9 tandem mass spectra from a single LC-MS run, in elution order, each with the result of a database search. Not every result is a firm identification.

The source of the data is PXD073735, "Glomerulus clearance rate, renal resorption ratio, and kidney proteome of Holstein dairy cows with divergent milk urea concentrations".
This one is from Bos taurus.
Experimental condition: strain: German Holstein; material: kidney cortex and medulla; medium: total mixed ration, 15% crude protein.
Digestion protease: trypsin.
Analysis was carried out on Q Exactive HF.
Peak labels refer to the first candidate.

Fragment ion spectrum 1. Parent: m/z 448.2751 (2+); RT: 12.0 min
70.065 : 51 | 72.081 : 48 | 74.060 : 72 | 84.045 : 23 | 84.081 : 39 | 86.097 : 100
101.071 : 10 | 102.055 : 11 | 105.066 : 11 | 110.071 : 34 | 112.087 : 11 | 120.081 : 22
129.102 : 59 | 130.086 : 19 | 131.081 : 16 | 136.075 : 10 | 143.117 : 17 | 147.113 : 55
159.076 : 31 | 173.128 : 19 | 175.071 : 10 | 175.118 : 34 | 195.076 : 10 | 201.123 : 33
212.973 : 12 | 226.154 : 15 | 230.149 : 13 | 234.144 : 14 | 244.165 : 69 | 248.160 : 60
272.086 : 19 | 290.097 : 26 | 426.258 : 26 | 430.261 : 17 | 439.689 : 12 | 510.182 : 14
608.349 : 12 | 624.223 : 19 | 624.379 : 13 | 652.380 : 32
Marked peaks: no ion series assigned
Peptide call: no reliable match

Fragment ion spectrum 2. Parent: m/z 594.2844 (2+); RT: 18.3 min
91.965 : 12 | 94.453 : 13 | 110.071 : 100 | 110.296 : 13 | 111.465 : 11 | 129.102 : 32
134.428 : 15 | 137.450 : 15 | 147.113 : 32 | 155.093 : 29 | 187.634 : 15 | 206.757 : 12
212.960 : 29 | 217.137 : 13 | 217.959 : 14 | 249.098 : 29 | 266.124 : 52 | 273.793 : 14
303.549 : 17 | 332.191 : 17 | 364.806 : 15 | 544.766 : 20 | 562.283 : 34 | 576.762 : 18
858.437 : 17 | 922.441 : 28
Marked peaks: no ion series assigned
Peptide call: no peptide assigned

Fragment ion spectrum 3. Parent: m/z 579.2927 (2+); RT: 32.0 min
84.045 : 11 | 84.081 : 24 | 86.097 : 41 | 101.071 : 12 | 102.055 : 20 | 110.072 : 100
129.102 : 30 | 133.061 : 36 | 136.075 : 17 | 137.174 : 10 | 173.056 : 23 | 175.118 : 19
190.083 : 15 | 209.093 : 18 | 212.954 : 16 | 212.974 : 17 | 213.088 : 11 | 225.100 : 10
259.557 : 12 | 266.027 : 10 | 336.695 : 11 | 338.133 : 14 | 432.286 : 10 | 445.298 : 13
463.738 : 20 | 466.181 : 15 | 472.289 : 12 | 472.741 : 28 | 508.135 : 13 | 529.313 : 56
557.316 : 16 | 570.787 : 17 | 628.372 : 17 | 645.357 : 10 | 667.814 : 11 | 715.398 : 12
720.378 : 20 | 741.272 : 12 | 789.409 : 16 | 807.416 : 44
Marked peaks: 175.118 (y1 +R) | 472.289 (y4 +PLS) | 529.313 (y5 +G) | 628.372 (y6 +V) | 715.398 (y7 +S) | 209.093 (b2-H2O) | 338.133 (b3-H2O) | 102.055 (a1) | 570.787 (prec-NH3^2) | 84.045 (imm(E-H2O)) | 86.097 (imm(L/I))
Peptide call: EPESSVGPLSR, probability 0.90
Matched intensity: 29% | Protein match: Ladinin 1 (LAD1, A0A3S5ZP82) | Protein positions: 260-270

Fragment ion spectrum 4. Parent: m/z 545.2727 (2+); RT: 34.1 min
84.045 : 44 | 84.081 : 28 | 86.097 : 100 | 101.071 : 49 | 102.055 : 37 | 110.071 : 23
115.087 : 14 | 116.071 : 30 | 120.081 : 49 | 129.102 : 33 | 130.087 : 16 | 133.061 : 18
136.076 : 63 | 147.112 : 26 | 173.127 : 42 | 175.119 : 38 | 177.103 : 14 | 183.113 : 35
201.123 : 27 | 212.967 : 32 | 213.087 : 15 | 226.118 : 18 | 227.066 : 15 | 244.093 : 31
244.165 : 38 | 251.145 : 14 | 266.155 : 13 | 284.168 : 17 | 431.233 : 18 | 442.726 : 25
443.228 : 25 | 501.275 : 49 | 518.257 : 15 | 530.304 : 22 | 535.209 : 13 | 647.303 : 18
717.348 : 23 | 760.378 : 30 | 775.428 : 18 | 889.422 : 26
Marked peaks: 175.119 (y1 +R) | 518.257 (y4 +DEV) | 647.303 (y5 +E) | 760.378 (y6 +L) | 889.422 (y7 +E) | 201.123 (b2 +VT) | 183.113 (b2-H2O) | 173.127 (a2) | 84.045 (imm(E-H2O)) | 86.097 (imm(L/I)) | 102.055 (imm(E))
Peptide call: VTELEDEVR, probability 0.85
Matched intensity: 35% | Protein match: WD repeat-containing protein 18 (WDR18, Q3SZD4) | Protein positions: 402-410

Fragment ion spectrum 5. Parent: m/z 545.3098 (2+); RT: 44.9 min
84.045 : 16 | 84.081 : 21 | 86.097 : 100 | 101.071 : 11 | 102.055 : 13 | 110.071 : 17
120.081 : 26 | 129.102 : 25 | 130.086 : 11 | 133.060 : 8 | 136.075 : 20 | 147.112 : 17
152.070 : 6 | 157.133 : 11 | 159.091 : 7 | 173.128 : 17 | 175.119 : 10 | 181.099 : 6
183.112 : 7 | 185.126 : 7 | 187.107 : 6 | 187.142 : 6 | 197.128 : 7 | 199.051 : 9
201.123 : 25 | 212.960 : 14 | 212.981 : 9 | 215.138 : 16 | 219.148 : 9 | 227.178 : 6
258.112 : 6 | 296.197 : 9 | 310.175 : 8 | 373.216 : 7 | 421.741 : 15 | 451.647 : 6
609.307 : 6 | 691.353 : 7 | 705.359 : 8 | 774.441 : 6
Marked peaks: no ion series assigned
Peptide call: no confident match

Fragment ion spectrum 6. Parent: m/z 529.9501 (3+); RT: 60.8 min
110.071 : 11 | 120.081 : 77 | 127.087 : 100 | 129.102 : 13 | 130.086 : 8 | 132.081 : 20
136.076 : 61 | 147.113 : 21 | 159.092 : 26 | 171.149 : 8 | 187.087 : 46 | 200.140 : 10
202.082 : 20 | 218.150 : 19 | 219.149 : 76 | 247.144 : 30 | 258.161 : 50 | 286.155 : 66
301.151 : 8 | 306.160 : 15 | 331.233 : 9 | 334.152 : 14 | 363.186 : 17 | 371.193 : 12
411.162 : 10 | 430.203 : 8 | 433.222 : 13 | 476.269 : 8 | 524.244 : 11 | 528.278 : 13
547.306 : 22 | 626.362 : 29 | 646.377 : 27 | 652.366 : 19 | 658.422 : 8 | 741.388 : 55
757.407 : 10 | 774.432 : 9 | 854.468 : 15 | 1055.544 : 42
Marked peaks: no ion series assigned
Peptide call: no confident match
Some peaks fit a peptide that may have been co-isolated: VWFVSNIDGTHIAK (3+, m/z 529.62): 147.113 (y1) | 218.150 (y2) | 286.155 (b2) | 331.233 (y3) | 433.222 (b3) | 626.362 (y6) | 741.388 (y7) | 854.468 (y8) | 1055.544 (y10)

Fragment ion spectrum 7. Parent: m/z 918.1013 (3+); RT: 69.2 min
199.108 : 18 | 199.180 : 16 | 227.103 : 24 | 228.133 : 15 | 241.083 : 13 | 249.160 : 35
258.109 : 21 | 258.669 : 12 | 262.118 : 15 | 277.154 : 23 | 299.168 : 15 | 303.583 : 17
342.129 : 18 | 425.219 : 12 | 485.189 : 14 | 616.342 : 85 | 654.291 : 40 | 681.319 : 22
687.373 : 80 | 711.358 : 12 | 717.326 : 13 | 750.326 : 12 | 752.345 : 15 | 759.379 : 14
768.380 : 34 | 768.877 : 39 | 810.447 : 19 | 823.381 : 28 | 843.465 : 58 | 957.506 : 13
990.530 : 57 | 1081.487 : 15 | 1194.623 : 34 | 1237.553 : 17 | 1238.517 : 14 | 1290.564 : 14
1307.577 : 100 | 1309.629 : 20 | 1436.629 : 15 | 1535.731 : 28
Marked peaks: 681.319 (y5) | 752.345 (y6 +A) | 823.381 (y7 +A) | 1081.487 (y9 +EE) | 1307.577 (y11 +PE) | 654.291 (y11^2) | 1436.629 (y12 +E) | 1290.564 (y11-NH3) | 711.358 (b8-H2O) | 810.447 (b9-H2O) | 957.506 (b10-H2O) | 199.180 (a2) | 485.189 (int EPEE)
Peptide call: LLGADSATVFNVQEPEEEAANQEYK, probability 0.90
Matched intensity: 30% | Protein match: Palladin, cytoskeletal associated protein (PALLD, A0A3Q1LG90) | Protein positions: 891-915

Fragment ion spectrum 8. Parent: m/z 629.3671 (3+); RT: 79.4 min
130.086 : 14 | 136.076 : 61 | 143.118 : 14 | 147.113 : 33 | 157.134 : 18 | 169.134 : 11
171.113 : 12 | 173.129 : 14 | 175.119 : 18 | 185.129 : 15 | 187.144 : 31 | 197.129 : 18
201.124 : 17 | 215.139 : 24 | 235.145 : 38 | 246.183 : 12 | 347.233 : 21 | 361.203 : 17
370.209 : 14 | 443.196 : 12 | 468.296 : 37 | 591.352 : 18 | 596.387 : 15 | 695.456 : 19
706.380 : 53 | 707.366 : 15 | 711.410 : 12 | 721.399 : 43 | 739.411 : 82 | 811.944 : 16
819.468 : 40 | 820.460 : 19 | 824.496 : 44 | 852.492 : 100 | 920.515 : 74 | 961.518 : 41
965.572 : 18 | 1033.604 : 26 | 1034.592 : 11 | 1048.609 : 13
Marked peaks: no ion series assigned
Peptide call: not identified

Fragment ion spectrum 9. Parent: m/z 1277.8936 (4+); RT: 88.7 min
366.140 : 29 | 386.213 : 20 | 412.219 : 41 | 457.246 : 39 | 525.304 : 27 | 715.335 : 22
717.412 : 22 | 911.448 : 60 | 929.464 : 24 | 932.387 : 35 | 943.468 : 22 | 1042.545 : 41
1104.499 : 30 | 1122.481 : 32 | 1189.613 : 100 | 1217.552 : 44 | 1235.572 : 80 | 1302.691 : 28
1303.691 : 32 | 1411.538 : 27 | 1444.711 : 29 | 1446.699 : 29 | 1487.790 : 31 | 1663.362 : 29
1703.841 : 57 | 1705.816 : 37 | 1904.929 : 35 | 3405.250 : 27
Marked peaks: no ion series assigned
Peptide call: unidentified